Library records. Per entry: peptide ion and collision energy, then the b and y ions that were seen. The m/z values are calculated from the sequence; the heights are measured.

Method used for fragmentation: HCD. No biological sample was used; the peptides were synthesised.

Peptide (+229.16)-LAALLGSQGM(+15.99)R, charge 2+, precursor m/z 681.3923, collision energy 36
175.119	50	y1
343.254	100	b1
379.176	1	y3
414.291	73	b2
485.328	80	b3
507.234	1	y4
594.266	1	y5
598.413	95	b4
651.288	8	y6
711.497	60	b5
764.372	8	y7
768.518	36	b6
855.550	28	b7
877.456	6	y8
948.493	7	y9
983.609	17	b8
1019.530	17	y10
1040.630	20	b9

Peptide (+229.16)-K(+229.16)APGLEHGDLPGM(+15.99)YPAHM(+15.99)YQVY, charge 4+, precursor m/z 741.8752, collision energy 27
182.081	56	y1
281.150	28	y2
397.913	2	b7(3+)
409.208	1	y3
416.920	2	b8(3+)
455.263	59	b9(3+)
463.315	2	b5(2+)
492.957	54	b10(3+)
512.732	2	y8(2+)
525.308	12	b11(3+)
527.837	9	b6(2+)
544.315	22	b12(3+)
593.327	31	b13(3+)
596.366	13	b7(2+)
624.877	5	b8(2+)
647.682	17	b14(3+)
682.390	68	b9(2+)
703.712	2	b16(3+)
738.932	100	b10(2+)
744.818	9	y12(2+)
749.398	14	b17(3+)
798.410	13	b18(3+)
815.969	7	b12(2+)
852.764	20	b19(3+)
889.487	8	b13(2+)
895.450	64	b20(3+)
928.473	22	b21(3+)
971.019	6	b14(2+)
1024.456	8	y8
1055.064	3	b16(2+)
1187.519	2	y9
1488.629	2	y12

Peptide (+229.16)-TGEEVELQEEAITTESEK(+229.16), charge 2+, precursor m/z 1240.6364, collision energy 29
331.218	22	b1
376.276	84	y1
388.239	7	b2
505.318	26	y2
517.282	36	b3
592.350	68	y3
646.325	74	b4
721.393	27	y4
745.393	63	b5
822.441	48	y5
874.436	100	b6
923.488	100	y6
987.520	65	b7
1036.572	41	y7
1107.609	55	y8
1115.578	56	b8
1236.652	43	y9
1244.621	42	b9
1365.695	49	y10
1373.663	58	b10
1444.700	59	b11
1493.753	39	y11
1557.785	47	b12
1606.837	37	y12
1658.832	11	b13
1735.880	27	y13
1834.948	14	y14
1888.922	14	b15
1963.991	7	y15

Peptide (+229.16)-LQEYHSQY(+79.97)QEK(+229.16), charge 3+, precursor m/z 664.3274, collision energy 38
317.192	2	y3(2+)
343.254	17	b1
376.276	61	y1
450.742	52	b5(2+)
471.313	22	b2
494.258	41	b6(2+)
505.318	52	y2
546.252	7	y6(2+)
558.288	24	b7(2+)
600.355	99	b3
614.782	18	y7(2+)
633.377	48	y3
679.803	19	b8(2+)
696.313	7	y8(2+)
743.832	5	b9(2+)
763.419	100	b4
808.353	6	b10(2+)
876.407	40	y4
900.478	24	b5
1004.465	5	y5
1091.497	25	y6
1115.568	2	b7
1228.556	2	y7

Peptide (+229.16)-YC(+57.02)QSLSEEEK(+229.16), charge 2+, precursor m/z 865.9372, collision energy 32
376.276	100	y1
393.234	92	b1
505.318	83	y2
553.264	42	b2
634.361	66	y3
681.323	53	b3
763.404	34	y4
768.355	54	b4
850.436	74	y5
881.439	59	b5
963.520	44	y6
968.471	33	b6
1050.552	65	y7
1097.513	46	b7
1178.610	35	y8
1226.556	57	b8
1338.641	76	y9
1355.599	72	b9

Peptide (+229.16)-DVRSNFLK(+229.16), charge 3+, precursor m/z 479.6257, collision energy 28
300.687	12	b3(2+)
318.718	1	y3(2+)
344.203	4	b4(2+)
345.197	83	b1
376.276	41	y1
401.224	6	b5(2+)
444.266	5	b2
474.759	6	b6(2+)
489.360	25	y2
497.306	2	y6(2+)
531.301	5	b7(2+)
546.840	100	y7(2+)
636.428	5	y3
837.503	3	y5

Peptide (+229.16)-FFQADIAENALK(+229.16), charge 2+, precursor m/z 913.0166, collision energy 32
376.276	90	y1
377.239	75	b1
489.360	35	y2
524.307	45	b2
560.397	25	y3
652.366	50	b3
674.440	35	y4
723.403	25	b4
803.482	25	y5
838.430	100	b5
874.520	45	y6
951.514	30	b6
987.604	40	y7
1022.551	20	b7
1102.631	20	y8
1151.593	15	b8
1173.668	20	y9
1265.636	10	b9
1301.726	15	y10
1336.673	15	b10
1448.795	20	y11
1449.758	20	b11

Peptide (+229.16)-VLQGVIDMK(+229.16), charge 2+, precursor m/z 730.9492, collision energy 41
329.239	100	b1
376.276	32	y1
442.323	44	b2
507.316	72	y2
570.381	26	b3
622.343	21	y3
627.403	32	b4
726.471	18	b5
735.427	13	y4
834.496	3	y5
839.555	5	b6
891.517	11	y6
954.582	13	b7
1019.576	3	y7
1085.623	1	b8
1132.660	6	y8

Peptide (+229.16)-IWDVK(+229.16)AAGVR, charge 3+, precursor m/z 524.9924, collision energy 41
175.119	91	y1
274.187	3	y2
331.209	8	y3
343.254	50	b1
402.246	12	y4
415.774	6	y6(2+)
465.308	100	y7(2+)
473.283	18	y5
522.822	12	y8(2+)
529.334	13	b2
550.847	42	b5(2+)
586.366	29	b6(2+)
615.861	51	y9(2+)
621.884	23	b7(2+)
644.361	87	b3
650.395	47	b8(2+)
699.929	24	b9(2+)
743.429	12	b4
830.541	6	y6
929.609	5	y7
1044.636	7	y8
1230.716	7	y9

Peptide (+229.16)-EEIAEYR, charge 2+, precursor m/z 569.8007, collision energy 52
175.119	100	y1
338.182	56	y2
359.213	44	b1
467.225	2	y3
488.255	94	b2
538.262	3	y4
601.339	28	b3
651.346	4	y5
672.377	12	b4
780.389	2	y6
801.419	1	b5

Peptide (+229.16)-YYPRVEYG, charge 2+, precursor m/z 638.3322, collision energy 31
239.103	33	y2
393.234	37	b1
405.229	44	b4(2+)
519.284	100	b6(2+)
556.297	81	b2
600.816	28	b7(2+)
623.315	6	y5
720.367	47	y6
883.431	60	y7

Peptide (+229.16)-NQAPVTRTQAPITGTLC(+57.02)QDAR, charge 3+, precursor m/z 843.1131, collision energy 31
246.156	100	y2
543.309	14	b3
844.431	100	y15(2+)
1141.592	57	b19(2+)
1231.610	14	y11

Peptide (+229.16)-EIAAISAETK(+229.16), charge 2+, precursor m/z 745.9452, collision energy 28
359.213	53	b1
376.276	23	y1
472.297	53	b2
477.323	44	y2
543.334	49	b3
606.366	25	y3
614.371	68	b4
677.403	30	y4
727.455	84	b5
764.435	100	y5
814.487	25	b6
877.519	42	y6
885.524	14	b7
948.556	42	y7
1014.567	32	b8
1019.593	51	y8
1115.615	12	b9
1132.677	32	y9

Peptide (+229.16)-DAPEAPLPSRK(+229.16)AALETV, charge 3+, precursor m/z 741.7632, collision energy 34
118.086	6	y1
219.134	16	y2
345.197	100	b1
416.234	66	b2
513.287	7	b3
602.367	1	y9(2+)
632.348	6	b10(2+)
642.330	76	b4
650.893	14	y10(2+)
713.367	84	b5
755.961	13	y12(2+)
791.480	40	y13(2+)
810.419	7	b6
846.496	7	b12(2+)
856.001	3	y14(2+)
882.014	6	b13(2+)
904.528	24	y15(2+)
923.504	17	b7
938.556	3	b14(2+)
940.046	34	y16(2+)
960.593	4	y7
1003.078	3	b15(2+)
1300.779	9	y10
1510.915	7	y12